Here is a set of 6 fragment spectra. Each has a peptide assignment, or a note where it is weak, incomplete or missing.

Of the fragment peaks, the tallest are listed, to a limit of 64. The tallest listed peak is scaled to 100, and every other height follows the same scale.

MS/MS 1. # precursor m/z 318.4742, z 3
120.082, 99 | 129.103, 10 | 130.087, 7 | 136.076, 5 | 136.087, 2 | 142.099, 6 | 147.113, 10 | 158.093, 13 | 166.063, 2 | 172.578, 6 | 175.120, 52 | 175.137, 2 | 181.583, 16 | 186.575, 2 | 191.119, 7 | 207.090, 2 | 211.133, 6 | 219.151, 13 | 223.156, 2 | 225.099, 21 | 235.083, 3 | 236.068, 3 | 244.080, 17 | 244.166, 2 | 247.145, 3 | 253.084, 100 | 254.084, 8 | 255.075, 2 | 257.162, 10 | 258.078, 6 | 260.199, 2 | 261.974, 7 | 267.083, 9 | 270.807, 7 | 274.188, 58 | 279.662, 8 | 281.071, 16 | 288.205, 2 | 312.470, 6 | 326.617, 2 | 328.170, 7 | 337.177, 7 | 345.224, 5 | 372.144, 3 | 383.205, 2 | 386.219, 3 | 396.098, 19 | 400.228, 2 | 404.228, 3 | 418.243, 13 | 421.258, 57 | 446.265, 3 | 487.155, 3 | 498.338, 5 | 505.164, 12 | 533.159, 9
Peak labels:
ion	m/z
y1 +R	175.120
y2 +V	274.188
y3 +F	421.258
y3++	211.133
y4++ +H	279.662
y5++ +D	337.177
y6+++ +H	270.807
b2 +C[Pyro-carbamidomethyl]H	281.071
b3 +D	396.098
b4 +H	533.159
b4++	267.083
y1-NH3	158.093
y2-NH3	257.162
y3-NH3	404.228
y5-H2O++	328.170
b4-H2O++	258.078
a4	505.164
p-H2O+++	312.470
internal FV-CO	219.151
internal FV	247.145
imm(F)	120.082
Interpretation: C[Pyro-carbamidomethyl]HDHFVR, probability 0.75; another sequence or form, probability 0.25

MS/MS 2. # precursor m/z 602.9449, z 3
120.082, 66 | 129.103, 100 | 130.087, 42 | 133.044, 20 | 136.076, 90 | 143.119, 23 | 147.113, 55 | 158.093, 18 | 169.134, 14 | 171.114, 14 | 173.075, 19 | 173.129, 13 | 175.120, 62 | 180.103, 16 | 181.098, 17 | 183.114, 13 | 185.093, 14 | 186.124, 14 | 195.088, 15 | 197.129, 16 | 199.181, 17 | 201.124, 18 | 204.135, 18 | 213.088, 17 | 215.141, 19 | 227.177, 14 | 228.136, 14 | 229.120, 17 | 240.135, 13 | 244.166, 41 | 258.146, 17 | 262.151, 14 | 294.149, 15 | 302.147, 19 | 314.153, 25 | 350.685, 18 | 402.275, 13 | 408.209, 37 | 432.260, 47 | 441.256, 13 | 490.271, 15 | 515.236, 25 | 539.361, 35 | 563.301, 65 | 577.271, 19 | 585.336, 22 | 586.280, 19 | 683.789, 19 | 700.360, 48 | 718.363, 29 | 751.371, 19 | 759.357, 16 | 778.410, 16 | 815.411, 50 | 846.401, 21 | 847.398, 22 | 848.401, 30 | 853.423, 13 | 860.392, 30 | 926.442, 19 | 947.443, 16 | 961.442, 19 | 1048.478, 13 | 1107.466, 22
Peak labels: none made
Interpretation: none found

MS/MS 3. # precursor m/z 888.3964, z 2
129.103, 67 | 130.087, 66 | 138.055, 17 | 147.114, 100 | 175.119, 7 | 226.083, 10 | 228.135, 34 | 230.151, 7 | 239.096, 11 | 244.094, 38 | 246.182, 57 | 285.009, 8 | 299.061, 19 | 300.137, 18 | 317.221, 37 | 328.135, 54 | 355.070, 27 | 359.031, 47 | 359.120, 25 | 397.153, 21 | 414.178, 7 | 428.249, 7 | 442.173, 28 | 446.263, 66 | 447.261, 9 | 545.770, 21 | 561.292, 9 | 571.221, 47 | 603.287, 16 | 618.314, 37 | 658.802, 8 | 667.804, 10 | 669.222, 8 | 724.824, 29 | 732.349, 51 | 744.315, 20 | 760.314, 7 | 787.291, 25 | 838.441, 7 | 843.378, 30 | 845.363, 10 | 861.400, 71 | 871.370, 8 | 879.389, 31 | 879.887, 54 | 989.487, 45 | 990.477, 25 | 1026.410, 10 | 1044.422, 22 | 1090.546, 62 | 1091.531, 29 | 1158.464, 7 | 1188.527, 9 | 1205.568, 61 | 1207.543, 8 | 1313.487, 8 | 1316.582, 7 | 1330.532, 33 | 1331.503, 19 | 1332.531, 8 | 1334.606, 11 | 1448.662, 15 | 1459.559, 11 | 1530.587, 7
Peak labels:
ion	m/z
y1 +K	147.114
y2 +V	246.182
y3 +A	317.221
y4 +E	446.263
y5 +D	561.292
y6 +G	618.314
y7 +N	732.349
y8 +E	861.400
y9 +K	989.487
y10 +T	1090.546
y10++	545.770
y11 +D	1205.568
y11++	603.287
y12 +E	1334.606
y12++	667.804
y13 +N	1448.662
y13++	724.824
b3 +C[Pyro-carbamidomethyl]AL	328.135
b4 +N	442.173
b5 +E	571.221
b7 +DT	787.291
b9 +KE	1044.422
b10 +N	1158.464
b12 +GD	1330.532
b13 +E	1459.559
b14 +A	1530.587
y1-H2O	129.103
y1-NH3	130.087
y4-H2O	428.249
y8-H2O	843.378
y11-NH3	1188.527
y12-H2O	1316.582
y12-H2O++	658.802
b6-NH3	669.222
b9-H2O	1026.410
b12-NH3	1313.487
a3	300.137
p-H2O++	879.389
p-NH3++	879.887
internal NE-H2O	226.083
internal LN	228.135
internal TK	230.151
internal NE	244.094
internal NED	359.120
Interpretation: C[Pyro-carbamidomethyl]ALNEDTKENGDEAVK, probability 0.70; another sequence or form, probability 0.30

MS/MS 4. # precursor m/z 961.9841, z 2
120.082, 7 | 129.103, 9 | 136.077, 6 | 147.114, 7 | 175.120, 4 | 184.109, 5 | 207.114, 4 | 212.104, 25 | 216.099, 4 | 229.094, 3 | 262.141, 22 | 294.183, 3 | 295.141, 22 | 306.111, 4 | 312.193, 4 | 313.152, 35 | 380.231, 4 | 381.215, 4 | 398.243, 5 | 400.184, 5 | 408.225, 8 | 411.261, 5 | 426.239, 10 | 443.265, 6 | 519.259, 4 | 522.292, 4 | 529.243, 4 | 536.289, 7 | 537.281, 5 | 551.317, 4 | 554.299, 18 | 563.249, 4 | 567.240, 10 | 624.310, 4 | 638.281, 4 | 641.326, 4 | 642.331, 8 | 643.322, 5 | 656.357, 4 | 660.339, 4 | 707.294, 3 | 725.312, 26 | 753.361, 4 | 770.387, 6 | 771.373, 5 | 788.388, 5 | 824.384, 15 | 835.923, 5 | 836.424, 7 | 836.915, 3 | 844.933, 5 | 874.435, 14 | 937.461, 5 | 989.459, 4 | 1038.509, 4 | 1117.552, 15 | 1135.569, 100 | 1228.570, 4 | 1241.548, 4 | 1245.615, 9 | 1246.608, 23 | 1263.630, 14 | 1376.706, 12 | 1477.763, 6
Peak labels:
ion	m/z
y1 +K	147.114
y2 +D	262.141
y4 +SW[Dioxidation]	567.240
y5 +A	638.281
y6 +S	725.312
y7 +V	824.384
y8 +I	937.461
y9 +T	1038.509
y10 +P	1135.569
y11 +Q	1263.630
y12 +L	1376.706
y13 +T	1477.763
y15++ +PN	844.933
b6	660.339
b7 +Q	788.388
y1-H2O	129.103
y6-H2O	707.294
y10-H2O	1117.552
y11-H2O	1245.615
y11-NH3	1246.608
y15-H2O++	835.923
y15-NH3++	836.424
b5-H2O	529.243
b6-H2O	642.331
b7-H2O	770.387
b7-NH3	771.373
a2	207.114
internal PN-CO	184.109
internal PN	212.104
internal NT	216.099
internal PTI-H2O	294.183
internal PNT-H2O	295.141
internal SW[Dioxidation]	306.111
internal PTI	312.193
internal PNT	313.152
internal SPNT	400.184
internal PTIV	411.261
internal PNTL	426.239
internal PNTLQ	554.299
imm(F)	120.082
Interpretation: FSPNTLQPTIVSASW[Dioxidation]DK, probability 0.90
Modifications: dioxidation on W15; Mass error: +6.0 ppm; Bond coverage: 13 of 16; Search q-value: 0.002; Source protein: Small ribosomal subunit protein RACK1z (RACK1A, O24456); Order taken from the database: F1-S2, P3-N4, S14-W15

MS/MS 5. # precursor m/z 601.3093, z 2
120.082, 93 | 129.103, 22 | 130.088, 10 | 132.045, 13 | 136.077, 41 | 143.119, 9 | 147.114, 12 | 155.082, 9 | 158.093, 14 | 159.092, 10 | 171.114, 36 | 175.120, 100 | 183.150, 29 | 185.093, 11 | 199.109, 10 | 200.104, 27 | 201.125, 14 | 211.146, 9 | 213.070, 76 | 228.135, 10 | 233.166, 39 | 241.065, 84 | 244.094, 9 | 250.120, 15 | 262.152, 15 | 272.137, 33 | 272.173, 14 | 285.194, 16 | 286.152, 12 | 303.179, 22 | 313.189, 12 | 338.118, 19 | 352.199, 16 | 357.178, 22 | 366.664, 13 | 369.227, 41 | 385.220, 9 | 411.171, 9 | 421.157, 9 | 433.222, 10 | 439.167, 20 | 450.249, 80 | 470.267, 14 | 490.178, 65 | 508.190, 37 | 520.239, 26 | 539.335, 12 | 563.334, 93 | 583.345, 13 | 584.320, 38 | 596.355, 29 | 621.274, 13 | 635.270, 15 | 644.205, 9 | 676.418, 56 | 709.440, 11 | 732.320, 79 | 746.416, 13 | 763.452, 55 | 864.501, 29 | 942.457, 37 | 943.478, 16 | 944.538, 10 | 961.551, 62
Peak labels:
ion	m/z
y1 +R	175.120
y2 +Q	303.179
y3 +F	450.249
y4 +L	563.334
y5 +L	676.418
y6 +S	763.452
y7 +T	864.501
y8 +P	961.551
b2 +C[Pyro-carbamidomethyl]P	241.065
b3 +P	338.118
b4 +T	439.167
y1-NH3	158.093
y2-NH3	286.152
y3-NH3	433.222
b4-H2O	421.157
b5-H2O	508.190
b6-H2O	621.274
a2	213.070
a4	411.171
internal PT-CO	171.114
internal PT	199.109
internal SL	201.125
imm(F)	120.082
Interpretation: C[Pyro-carbamidomethyl]PPTSLLFQR, probability 0.75; another sequence or form, probability 0.25

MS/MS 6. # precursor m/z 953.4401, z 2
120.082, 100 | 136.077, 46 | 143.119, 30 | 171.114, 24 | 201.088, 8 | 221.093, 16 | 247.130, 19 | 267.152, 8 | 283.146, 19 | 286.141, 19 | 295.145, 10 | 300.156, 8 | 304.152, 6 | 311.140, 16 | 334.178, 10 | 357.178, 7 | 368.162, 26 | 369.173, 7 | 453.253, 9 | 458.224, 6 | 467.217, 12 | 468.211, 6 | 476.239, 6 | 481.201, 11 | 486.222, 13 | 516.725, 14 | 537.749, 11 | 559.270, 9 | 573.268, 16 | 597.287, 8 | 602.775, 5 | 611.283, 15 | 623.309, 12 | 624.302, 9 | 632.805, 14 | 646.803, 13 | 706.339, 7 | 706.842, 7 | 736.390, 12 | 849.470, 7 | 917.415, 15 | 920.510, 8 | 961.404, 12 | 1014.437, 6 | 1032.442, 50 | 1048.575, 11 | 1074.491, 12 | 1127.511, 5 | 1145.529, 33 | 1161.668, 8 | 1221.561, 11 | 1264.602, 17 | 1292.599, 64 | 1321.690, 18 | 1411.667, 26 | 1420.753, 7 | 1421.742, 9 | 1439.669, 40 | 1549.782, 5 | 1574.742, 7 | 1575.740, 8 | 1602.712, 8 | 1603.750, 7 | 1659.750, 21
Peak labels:
ion	m/z
y2 +ID	247.130
y3 +G	304.152
y4 +Y	467.217
b8	917.415
b9 +D	1032.442
b9++	516.725
b10 +L	1145.529
b10++	573.268
b11 +F	1292.599
b11++	646.803
b12 +F	1439.669
b14 +YG	1659.750
y3-H2O	286.141
b9-H2O	1014.437
b10-H2O	1127.511
a11	1264.602
a12	1411.667
internal GI-CO	143.119
internal GI	171.114
internal YG	221.093
internal FF-CO	267.152
internal FY-CO	283.146
internal FF	295.145
internal FY	311.140
internal YGI	334.178
internal FYG	368.162
imm(F)	120.082
imm(Y)	136.077
Interpretation: APTNDRFDDLFFYGID, probability 0.90
Modifications: none; Mass error: +4.0 ppm; Bond coverage: 7 of 15; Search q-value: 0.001; Termini: one end was not made by the enzyme; Order taken from the database: A1-D8, I15-D16

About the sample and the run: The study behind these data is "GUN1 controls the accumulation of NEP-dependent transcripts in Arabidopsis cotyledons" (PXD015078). Source species: Arabidopsis thaliana. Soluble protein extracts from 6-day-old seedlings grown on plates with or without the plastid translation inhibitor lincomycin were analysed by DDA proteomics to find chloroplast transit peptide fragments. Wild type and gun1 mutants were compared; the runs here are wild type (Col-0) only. Digestion was done with trypsin. Spectra from Q Exactive.